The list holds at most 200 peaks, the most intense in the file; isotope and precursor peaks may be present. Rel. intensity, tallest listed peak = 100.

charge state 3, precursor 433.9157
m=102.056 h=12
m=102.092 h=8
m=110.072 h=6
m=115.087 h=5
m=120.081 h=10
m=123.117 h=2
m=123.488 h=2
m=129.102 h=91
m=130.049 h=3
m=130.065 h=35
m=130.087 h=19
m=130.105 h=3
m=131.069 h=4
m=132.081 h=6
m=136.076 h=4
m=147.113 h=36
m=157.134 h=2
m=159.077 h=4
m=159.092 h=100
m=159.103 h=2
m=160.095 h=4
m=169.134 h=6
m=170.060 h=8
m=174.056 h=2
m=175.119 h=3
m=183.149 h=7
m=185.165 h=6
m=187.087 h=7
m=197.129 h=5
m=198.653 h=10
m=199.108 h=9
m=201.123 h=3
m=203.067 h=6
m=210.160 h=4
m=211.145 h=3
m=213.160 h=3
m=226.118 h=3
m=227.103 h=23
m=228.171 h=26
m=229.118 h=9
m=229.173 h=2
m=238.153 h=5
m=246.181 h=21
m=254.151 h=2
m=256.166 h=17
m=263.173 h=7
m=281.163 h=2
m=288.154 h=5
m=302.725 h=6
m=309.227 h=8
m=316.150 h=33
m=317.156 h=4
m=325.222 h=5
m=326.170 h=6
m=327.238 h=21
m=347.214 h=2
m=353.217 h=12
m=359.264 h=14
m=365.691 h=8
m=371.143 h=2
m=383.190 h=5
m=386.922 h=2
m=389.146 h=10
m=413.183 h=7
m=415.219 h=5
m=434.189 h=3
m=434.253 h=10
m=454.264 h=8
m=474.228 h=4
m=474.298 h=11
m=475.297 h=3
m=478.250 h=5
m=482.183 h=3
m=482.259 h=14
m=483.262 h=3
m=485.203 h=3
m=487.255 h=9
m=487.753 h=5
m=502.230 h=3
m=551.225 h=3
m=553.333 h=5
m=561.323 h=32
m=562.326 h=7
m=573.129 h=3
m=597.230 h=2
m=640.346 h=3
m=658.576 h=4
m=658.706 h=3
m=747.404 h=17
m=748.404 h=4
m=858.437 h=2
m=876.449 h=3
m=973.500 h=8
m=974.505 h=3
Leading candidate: VKVPEWSDLVK (99%)
Modifications: none
Formula: C61H98N14O17
Calculated monoisotopic mass: 1298.7234 Da
Mass error: +1.4 ppm
Bond coverage: 9 of 10
From protein: Small ribosomal subunit protein eS19 (rps-19, O18650)
Protein positions: 29-39
Neutral mass: 1298.725 Da
Annotated peaks:
102.056 → imm. E
129.102 → y1-H2O
130.087 → y1-NH3
147.113 → y1
159.092 → imm. W
160.095 → imm. W iso1
169.134 → int(VP-CO)
185.165 → int(LV-CO)
197.129 → int(VP)
199.108 → int(PE-CO)
201.123 → int(DL-CO)
203.067 → int(SD)
210.160 → b2-H2O
211.145 → b2-NH3
213.160 → int(LV)
227.103 → int(PE)
228.171 → b2
229.118 → int(DL)
229.173 → b2 iso1
246.181 → y2
281.163 → y5(2+)
309.227 → b3-H2O
316.150 → int(SDL)
317.156 → int(SDL) iso1
325.222 → int(KVP)
326.170 → int(VPE)
327.238 → b3
359.264 → y3
365.691 → y6-NH3(2+)
389.146 → int(WSD)
413.183 → int(PEW)
415.219 → int(SDLV)
454.264 → int(KVPE)
474.298 → y4
478.250 → y8-H2O(2+)
487.255 → y8(2+)
487.753 → y8(2+) iso1
502.230 → int(WSDL)
553.333 → b5
561.323 → y5
562.326 → y5 iso1
747.404 → y6
748.404 → y6 iso1
858.437 → y7-H2O
876.449 → y7
973.500 → y8
974.505 → y8 iso1

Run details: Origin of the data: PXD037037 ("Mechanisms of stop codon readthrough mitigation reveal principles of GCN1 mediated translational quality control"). Species listed for the study: Caenorhabditis elegans and Homo sapiens. Cleaved with trypsin. Acquisition: HCD on Q Exactive HF.